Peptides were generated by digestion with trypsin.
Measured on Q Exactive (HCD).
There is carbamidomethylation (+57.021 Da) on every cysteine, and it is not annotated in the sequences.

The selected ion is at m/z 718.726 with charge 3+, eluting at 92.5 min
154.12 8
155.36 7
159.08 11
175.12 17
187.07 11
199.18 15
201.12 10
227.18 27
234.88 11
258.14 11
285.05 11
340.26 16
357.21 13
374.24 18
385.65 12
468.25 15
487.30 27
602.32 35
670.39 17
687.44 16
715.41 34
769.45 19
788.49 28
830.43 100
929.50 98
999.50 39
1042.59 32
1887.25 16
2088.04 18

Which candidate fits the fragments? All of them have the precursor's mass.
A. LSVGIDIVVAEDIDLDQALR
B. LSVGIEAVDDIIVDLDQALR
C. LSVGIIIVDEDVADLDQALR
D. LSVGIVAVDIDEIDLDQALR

LSVGIEAVDDIIVDLDQALR, option B. Count of matched b and y ions: 7 for A, 12 for B, 7 for C and 7 for D.

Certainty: 98%
Identified fragments: 175.12 y1 | 199.18 int. II-CO | 201.12 b2 | 227.18 int. II | 357.21 b4 | 487.30 y4 | 602.32 y5 | 670.39 b7 | 715.41 y6 | 769.45 b8 | 830.43 y7 | 929.50 y8 | 999.50 b10 | 1042.59 y9